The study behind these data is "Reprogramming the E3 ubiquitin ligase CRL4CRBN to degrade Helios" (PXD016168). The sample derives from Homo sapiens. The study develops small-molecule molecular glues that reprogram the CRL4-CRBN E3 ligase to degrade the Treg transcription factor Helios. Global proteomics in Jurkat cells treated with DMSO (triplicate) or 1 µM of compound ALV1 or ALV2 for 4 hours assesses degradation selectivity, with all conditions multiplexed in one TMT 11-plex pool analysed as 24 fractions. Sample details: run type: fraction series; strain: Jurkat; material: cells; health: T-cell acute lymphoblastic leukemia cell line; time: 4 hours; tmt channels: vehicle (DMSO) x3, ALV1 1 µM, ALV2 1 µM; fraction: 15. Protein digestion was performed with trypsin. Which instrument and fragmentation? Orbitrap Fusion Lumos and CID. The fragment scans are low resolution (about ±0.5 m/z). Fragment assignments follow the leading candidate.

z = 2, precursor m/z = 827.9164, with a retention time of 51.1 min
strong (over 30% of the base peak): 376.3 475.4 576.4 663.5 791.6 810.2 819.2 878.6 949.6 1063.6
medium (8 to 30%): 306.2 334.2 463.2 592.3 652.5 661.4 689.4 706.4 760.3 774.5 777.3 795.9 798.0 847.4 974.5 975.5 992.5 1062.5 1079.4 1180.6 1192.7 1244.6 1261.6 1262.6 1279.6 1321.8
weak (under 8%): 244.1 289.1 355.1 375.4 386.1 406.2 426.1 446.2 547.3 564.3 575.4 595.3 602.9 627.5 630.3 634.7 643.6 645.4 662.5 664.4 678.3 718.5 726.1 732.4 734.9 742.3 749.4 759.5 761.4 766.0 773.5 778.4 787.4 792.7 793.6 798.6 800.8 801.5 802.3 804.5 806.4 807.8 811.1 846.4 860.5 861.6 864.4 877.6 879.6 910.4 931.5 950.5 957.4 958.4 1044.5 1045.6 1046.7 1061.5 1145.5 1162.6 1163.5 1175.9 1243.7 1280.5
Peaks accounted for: [(306.2, "a2"), (334.2, "b2"), (376.3, "y1"), (463.2, "b3"), (475.4, "y2"), (564.3, "a4"), (576.4, "y3"), (592.3, "b4"), (645.4, "y4-H2O"), (652.5, "y10-H2O²⁺"), (661.4, "y10²⁺"), (663.5, "y4"), (664.4, "y4+i"), (678.3, "a5"), (689.4, "b5-NH3"), (706.4, "b5"), (734.9, "y11²⁺"), (749.4, "a6"), (760.3, "b6-NH3"), (761.4, "b6-NH3+i"), (773.5, "y5-H2O"), (774.5, "y5-NH3"), (777.3, "b6"), (778.4, "b6+i"), (791.6, "y5"), (792.7, "y5+i"), (819.2, "precursor-H2O²⁺"), (846.4, "b7-H2O"), (847.4, "b7-NH3"), (860.5, "y6-H2O"), (864.4, "b7"), (878.6, "y6"), (879.6, "y6+i"), (931.5, "y7-H2O"), (949.6, "y7"), (950.5, "y7+i"), (974.5, "b8-H2O"), (975.5, "b8-NH3"), (992.5, "b8"), (1061.5, "b9-H2O"), (1062.5, "b9-NH3"), (1063.6, "y8"), (1079.4, "b9"), (1162.6, "b10-H2O"), (1180.6, "b10"), (1192.7, "y9"), (1261.6, "b11-H2O"), (1279.6, "b11"), (1280.5, "b11+i"), (1321.8, "y10")]
Best match: WFEENASQSTVK[+229.1629], probability 99%
Modified residues: a TMT 6/10/11-plex tag on K12 | Formula: C71[13C]4H112N17[15N]O24 | Monoisotopic mass: 1653.8201 Da | Precursor mass error: -1.1 ppm | Bond coverage: 11 of 11 | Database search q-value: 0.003 | Protein match: Interleukin enhancer-binding factor 2 (ILF2, Q12905)